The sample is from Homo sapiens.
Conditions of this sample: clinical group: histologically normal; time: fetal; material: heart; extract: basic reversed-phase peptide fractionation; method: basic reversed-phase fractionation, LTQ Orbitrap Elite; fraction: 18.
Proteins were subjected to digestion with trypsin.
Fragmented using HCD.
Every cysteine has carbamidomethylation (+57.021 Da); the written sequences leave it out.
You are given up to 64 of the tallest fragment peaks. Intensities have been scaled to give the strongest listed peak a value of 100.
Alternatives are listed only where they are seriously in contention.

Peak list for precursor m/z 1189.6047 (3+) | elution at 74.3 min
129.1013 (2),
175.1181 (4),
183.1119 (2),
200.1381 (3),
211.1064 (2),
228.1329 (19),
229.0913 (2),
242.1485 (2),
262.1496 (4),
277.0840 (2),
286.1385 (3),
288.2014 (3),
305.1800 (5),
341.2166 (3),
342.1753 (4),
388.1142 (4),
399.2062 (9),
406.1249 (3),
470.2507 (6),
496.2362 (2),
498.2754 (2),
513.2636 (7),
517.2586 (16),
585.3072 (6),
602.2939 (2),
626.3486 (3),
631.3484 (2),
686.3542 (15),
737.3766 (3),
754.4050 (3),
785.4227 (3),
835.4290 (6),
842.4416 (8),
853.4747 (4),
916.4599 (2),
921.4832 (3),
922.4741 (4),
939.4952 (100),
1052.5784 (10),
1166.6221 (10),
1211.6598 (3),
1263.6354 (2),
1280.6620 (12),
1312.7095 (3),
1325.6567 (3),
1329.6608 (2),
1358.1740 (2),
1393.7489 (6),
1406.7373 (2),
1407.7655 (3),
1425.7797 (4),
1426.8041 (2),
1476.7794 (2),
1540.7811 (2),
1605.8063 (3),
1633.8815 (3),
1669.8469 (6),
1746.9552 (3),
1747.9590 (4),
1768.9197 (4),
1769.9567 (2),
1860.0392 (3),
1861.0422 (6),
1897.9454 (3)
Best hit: LNIGDLQVTKETIEDVEEM[+15.9949]LNNLPGVTSVHSR
Est. probability: 99%
Formula: C151H252N42O55S; Precursor mass error: -0.3 ppm; Matched intensity: 81%; Bond coverage: 25 of 31; From protein: 26S proteasome non-ATPase regulatory subunit 13 (PSMD13, Q9UNM6); Species: Homo sapiens; Order taken from the database: L1-N2, G4-D5, T9-E11, E14-D15
Peaks accounted for: 939.4952 = y9; 228.1329 = b2; 686.3542 = y6; 1280.6620 = y12; 1166.6221 = y11; 1052.5784 = y10; 399.2062 = y3; 842.4416 = y8; 513.2636 = b5; 1393.7489 = y13; 585.3072 = y5; 1669.8469 = b15; 470.2507 = y9 2+; 835.4290 = b15 2+; 388.1142 = int EEM[+15.9949]-H2O; 262.1496 = y2; 1768.9197 = b16; 342.1753 = int LNN; 175.1181 = y1; 1425.7797 = b13; 922.4741 = y9-NH3; 853.4747 = b8; 200.1381 = a2; 785.4227 = y7; 1211.6598 = b11; 754.4050 = b7; 1312.7095 = b12; 737.3766 = b7-NH3; 341.2166 = b3; 921.4832 = y9-H2O; 626.3486 = b6; 286.1385 = int IGD; 406.1249 = int EEM[+15.9949]; 1407.7655 = b13-H2O; 496.2362 = b5-NH3; 1263.6354 = y12-NH3; 1476.7794 = y14-CH4SO; 1540.7811 = y14; 211.1064 = b2-NH3; 277.0840 = int EM[+15.9949]; 242.1485 = int LQ; 229.0913 = int NN; 498.2754 = y4